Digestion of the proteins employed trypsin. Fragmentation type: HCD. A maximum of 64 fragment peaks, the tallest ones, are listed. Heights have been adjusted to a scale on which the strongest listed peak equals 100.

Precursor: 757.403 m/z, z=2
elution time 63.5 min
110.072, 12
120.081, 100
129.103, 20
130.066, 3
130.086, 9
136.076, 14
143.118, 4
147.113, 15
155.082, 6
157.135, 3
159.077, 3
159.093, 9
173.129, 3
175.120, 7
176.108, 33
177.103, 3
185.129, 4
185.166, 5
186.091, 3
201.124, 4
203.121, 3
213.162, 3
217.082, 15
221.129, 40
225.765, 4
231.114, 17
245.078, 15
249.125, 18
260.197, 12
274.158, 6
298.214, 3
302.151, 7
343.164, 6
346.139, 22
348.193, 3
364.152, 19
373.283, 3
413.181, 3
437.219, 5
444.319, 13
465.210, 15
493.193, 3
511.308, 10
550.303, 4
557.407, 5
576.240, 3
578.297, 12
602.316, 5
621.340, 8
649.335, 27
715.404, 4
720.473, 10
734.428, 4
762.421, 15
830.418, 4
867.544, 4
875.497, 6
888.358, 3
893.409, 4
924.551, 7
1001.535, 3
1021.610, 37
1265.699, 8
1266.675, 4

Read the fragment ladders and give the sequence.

With a charge of 2+, the precursor at m/z 757.403 amounts to 1512.791 Da as a neutral molecule.

y fragments, read from the C-terminus, starting with one water and one proton (19.018):
y1 147.113: +128.095 = K
y2 260.197: +113.084 = L/I
y3 373.283: +113.086 = L/I
y4 444.319: +71.036 = A
y5 557.407: +113.088 = L/I
y6 720.473: +163.066 = Y
y7 867.544: +147.071 = F
y8 924.551: +57.007 = G
y9 1021.610: +97.059 = P
y11 1265.699: +244.089 = a mass that would fit D + E, or M(+15.99) + P
From the end of the y ladder to the whole peptide (MH+): 248.10 = a mass that would fit F + T, or M(+15.99) + T

b-ion series, N-terminus onward, starting at 1.007 (a proton):
b2 249.125: +248.118 = a mass that would fit F + T
b3 364.152: +115.027 = D
b4 493.193: +129.041 = E

These singly charged ions give only part of the sequence: [248.118 Da]DEPGFYLALLK. Read L as L or I.

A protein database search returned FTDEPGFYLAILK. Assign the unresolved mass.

248.118: FT, 248.116 by calculation
The peptide's calculated mass is 1512.786 Da.

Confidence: 99%
Explained peaks: 147.11 = y1, 260.20 = y2, 373.28 = y3, 444.32 = y4, 557.41 = y5, 720.47 = y6, 867.54 = y7, 924.55 = y8, 1021.61 = y9, 511.31 = y9^2, 1265.70 = y11, 249.13 = b2, 364.15 = b3, 493.19 = b4, 129.10 = y1-18, 130.09 = y1-17, 231.11 = b2-18, 346.14 = b3-18, 221.13 = a2, 155.08 = internal-PG, 157.14 = internal-LA-28, 185.13 = internal-LA, 217.08 = internal-TD, 245.08 = internal-DE, 298.21 = internal-LAI, 302.15 = internal-PGF, 348.19 = internal-YLA, 578.30 = internal-PGFYL, 649.34 = internal-PGFYLA, 120.08 = F immonium, 136.08 = Y immonium